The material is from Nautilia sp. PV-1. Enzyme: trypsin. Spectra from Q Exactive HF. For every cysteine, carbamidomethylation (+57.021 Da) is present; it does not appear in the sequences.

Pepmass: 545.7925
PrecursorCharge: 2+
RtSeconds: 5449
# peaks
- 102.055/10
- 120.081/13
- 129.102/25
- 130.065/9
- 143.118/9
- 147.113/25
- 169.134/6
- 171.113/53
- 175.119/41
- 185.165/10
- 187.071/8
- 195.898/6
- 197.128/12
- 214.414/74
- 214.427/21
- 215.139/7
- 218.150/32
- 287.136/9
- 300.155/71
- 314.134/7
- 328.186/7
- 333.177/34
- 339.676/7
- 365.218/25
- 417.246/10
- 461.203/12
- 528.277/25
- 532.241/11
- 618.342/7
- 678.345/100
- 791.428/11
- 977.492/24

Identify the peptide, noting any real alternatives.
LGELPSEFAK
Assignment confidence: confident

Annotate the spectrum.
y6 = 678.345; b3 = 300.155; b2 = 171.113; y2 = 218.150; y1-18 = 129.102; y3 = 365.218; y1 = 147.113; y9 = 977.492; F immonium = 120.081; int(PSEF) = 461.203; y7 = 791.428; int(PSEFA) = 532.241; E immonium = 102.055; a2 = 143.118; int(GE) = 187.071; int(PSE) = 314.134; y6^2 = 339.676

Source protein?
Cationic amino acid transporter (NAMH_1552, B9L6F3, Nautilia profundicola), residues 301 to 310.

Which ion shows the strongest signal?
You are looking at y6 at m/z 678.345, which corresponds to the last 6 residues (PSEFAK), charge 1+.

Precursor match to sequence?
Theory gives m/z 545.7926; the error is then -0.2 ppm.